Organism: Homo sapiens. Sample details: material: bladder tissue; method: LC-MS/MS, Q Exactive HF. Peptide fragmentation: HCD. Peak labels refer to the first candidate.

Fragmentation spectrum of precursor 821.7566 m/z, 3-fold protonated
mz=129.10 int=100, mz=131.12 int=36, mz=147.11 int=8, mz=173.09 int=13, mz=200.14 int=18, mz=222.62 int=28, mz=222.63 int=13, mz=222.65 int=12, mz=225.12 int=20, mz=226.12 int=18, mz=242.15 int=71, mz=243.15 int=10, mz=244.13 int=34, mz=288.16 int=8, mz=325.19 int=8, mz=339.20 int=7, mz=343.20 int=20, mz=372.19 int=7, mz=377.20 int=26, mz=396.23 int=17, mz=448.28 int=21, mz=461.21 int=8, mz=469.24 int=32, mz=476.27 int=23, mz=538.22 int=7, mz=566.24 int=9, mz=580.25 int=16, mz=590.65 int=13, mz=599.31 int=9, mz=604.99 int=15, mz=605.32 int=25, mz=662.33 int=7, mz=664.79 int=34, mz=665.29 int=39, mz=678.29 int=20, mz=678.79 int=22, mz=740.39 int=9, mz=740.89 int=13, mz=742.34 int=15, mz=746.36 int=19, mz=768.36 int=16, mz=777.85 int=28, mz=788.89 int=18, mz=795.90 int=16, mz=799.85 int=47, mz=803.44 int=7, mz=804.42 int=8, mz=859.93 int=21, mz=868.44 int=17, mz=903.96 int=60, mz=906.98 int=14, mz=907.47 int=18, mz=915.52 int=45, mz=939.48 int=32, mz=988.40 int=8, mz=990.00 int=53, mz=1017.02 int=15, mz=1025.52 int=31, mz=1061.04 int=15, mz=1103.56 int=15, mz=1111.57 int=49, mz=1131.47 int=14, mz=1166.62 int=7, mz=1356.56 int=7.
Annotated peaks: 129.10 (y1-H2O); 242.15 (b2); 903.96 (y18++); 990.00 (y20++); 1111.57 (y23++); 915.52 (y9); 244.13 (internal TAA); 939.48 (y19++); 1025.52 (y21++); 377.20 (y3); 476.27 (y4); 859.93 (y17-NH3++); 225.12 (b2-NH3); 343.20 (b3); 226.12 (internal TAA-H2O); 396.23 (b4-H2O); 868.44 (y17++); 795.90 (y16-NH3++); 1017.02 (y21-NH3++); 1061.04 (y22++); 173.09 (internal TA); 740.89 (y15++ M+1); 740.39 (y15++); 147.11 (y1); 804.42 (y16++); 325.19 (b3-H2O); 1166.62 (y11); 372.19 (internal QTAA)
Peptide candidates:
  LQTAATAAQQGGQANHPTAAVVTEK: 0.99
PTMs: none | Chemical formula: C103H171N33O37 | Monoisotopic mass: 2462.2514 Da | Matched intensity: 54% | Species: Homo sapiens | Residues whose order the peaks leave open: L1-Q2, G11-A14, N15-H16, P17-V21, T23-E24